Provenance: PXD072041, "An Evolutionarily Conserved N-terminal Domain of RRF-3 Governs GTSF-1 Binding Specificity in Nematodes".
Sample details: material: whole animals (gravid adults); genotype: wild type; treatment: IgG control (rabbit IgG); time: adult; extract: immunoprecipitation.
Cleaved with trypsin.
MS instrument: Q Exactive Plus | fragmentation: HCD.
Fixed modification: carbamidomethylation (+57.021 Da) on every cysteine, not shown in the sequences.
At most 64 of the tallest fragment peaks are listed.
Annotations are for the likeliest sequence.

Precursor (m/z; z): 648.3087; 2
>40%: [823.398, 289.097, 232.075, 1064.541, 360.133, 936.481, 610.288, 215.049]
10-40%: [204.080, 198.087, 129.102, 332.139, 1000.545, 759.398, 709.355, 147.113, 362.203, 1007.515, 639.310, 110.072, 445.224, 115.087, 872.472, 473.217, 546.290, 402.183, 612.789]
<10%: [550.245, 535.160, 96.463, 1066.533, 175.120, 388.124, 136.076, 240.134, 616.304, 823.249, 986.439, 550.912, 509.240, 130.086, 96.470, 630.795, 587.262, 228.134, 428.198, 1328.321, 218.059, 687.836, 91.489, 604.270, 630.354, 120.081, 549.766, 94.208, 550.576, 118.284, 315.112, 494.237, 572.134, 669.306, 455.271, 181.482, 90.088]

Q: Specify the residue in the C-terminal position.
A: Lysine, i.e. K.

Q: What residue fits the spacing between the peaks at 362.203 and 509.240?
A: Gap 147.037: methionine (M) with oxidation, residue mass 147.035.

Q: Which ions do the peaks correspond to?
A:
ion	m/z
y1	147.113
y3	362.203
y4	509.240
y5	610.288
y6	709.355
y7	823.398
y8	936.481
y9	1007.515
y10	1064.541
y11 2+	612.789
b2	232.075
b3	289.097
b4	360.133
b5	473.217
b6	587.262
y1-H2O	129.102
y1-NH3	130.086
y5-CH4SO	546.290
y7-CH4SO	759.398
y10-CH4SO	1000.545
y11-NH3 2+	604.270
b7-NH3	669.306
a2	204.080
a4	332.139
a5	445.224
precursor-CH4SO 2+	616.304
int CG	218.059
int IN	228.134
int CGAI	402.183

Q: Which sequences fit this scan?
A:
* ACGAINVTM[Oxidation]SQK - 0.99

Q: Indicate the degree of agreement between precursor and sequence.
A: Computed m/z 648.3078, giving +1.5 ppm error.

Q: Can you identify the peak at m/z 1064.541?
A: The signal at m/z 1064.541 is annotated y10: the last 10 residues (GAINVTMSQK), charge 1+.

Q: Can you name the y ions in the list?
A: y1, y3, y4, y5, y6, y7, y8, y9, y10 and y11.